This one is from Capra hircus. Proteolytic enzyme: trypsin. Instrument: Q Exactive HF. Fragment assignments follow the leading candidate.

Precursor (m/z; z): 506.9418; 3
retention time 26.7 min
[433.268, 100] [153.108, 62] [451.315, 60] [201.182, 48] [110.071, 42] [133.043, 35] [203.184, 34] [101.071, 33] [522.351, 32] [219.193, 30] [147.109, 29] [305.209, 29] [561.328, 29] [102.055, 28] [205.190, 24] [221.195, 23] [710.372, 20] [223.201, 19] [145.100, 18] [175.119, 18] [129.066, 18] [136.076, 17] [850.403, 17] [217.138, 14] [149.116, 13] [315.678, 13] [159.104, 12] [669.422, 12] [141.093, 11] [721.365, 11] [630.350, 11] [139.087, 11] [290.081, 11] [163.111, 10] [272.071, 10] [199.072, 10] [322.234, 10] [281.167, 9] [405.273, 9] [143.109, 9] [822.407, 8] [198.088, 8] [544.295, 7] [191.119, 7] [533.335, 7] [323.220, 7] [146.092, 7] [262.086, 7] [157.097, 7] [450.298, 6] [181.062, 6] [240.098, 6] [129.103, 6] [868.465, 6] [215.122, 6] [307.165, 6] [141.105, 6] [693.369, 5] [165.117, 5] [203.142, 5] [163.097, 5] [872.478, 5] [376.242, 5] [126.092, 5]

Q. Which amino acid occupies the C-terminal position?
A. K, lysine.

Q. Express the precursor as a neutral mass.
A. Take the m/z, subtract 1.00728, multiply what remains by 3, and you get 1517.804 Da.

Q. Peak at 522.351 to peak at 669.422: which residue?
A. The spacing comes out at 147.071. That corresponds to phenylalanine (F), residue mass 147.068.

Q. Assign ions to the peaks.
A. y1 +K[iTRAQ8plex] 451.315, y2 +A 522.351, y3 +F 669.422, b1 +[iTRAQ8plex]-Q 433.268, b2 +Q 561.328, b3 +C[Carbamidomethyl] 721.365, b4 +E 850.403, b2-NH3 544.295, a1 405.273, a2 533.335, a3 693.369, a4 822.407, imm. Q 101.071, imm. E 102.055, imm. C(cam) 133.043, intact tag 305.209

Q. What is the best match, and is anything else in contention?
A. {"[iTRAQ8plex]-QQC[Carbamidomethyl]EFAK[iTRAQ8plex]": 0.99}